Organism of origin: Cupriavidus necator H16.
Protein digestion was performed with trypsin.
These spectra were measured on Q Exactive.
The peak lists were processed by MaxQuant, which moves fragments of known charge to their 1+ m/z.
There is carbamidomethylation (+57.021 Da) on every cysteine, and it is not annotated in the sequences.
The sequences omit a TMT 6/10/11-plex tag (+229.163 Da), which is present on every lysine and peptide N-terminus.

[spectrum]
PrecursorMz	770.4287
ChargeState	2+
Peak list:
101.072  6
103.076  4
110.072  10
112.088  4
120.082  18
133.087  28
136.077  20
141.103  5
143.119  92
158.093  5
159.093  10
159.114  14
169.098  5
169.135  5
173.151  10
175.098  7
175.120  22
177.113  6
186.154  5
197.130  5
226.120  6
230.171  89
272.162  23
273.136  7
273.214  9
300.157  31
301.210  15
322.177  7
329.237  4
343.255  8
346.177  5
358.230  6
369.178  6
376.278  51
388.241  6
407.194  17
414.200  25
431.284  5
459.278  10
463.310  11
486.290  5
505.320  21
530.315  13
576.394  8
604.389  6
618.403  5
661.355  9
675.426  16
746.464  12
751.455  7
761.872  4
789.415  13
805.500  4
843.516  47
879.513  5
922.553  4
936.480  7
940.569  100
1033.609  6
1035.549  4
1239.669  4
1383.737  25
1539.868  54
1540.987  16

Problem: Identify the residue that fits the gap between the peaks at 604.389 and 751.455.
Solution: The gap amounts to 147.066; the matching residue is phenylalanine (F) at residue mass 147.068.

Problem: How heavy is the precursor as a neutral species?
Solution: The neutral mass is 1538.843 Da, from (m/z − 1.00728) × 2.

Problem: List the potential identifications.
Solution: ASAAMQFVEK
Reliability: 90%

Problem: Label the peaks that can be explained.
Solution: tag ion (230.171), p (1539.868), y1 (376.278), y2 (505.320), imm F (120.082), b1 (301.210), b4 (530.315), b6 (789.415), b3 (459.278), b5 (661.355), a1 (273.214), b7 (936.480), y4 (751.455), imm Q (101.072), b2 (388.241), y3 (604.389), y5 (879.513), a3 (431.284), y9 (1239.669), b8 (1035.549)